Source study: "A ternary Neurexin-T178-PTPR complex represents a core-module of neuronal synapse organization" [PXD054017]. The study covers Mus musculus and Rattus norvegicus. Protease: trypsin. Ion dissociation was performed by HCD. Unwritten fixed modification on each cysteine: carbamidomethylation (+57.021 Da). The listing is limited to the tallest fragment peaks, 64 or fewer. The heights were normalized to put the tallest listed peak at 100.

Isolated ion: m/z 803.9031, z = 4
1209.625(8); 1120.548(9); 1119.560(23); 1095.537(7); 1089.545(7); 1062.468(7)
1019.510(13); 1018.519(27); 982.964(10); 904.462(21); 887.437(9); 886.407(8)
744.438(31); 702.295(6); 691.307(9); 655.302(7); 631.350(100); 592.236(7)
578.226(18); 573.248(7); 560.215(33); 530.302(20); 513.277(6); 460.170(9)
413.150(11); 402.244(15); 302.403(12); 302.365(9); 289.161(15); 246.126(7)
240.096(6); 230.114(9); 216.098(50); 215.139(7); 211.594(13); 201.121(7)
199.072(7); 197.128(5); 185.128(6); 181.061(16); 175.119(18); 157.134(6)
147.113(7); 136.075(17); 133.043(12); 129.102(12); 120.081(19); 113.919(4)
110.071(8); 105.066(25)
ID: SQEDLEIALTHKDDNISALTNCITQLNR
Est. probability: 0.99
Modified residues: only the fixed ones
Elemental formula: C133H222N40O50S
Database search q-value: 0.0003
Protein: Transport and Golgi organization protein 1 homolog (Mia3, Q8BI84)
Residues: 1414-1441
Precursor neutral mass: 3211.583 Da
Residues the ladder does not order: S1-Q2, E3-D4, I7-A8, L9-L19
Fragment matches: 175.12 y1 +R, 289.16 y2 +N, 402.24 y3 +L, 530.30 y4 +Q, 631.35 y5 +T, 744.44 y6 +I, 904.46 y7 +C, 1018.52 y8 +N, 1119.56 y9 +T, 216.10 b2 +SQ, 460.17 b4 +ED, 573.25 b5 +L, 702.30 b6 +E, 886.41 b8 +IA, 513.28 y4-NH3, 887.44 y7-NH3, 199.07 b2-NH3, 1089.55 b20-NH3²⁺, 157.13 internal IA-CO, 185.13 internal IA, 197.13 internal LT-H2O, 201.12 internal IS, 215.14 internal LT, 230.11 internal TQ, 110.07 immonium H, 133.04 immonium C(cam), 1019.51 y8 isotope, 1120.55 y9 isotope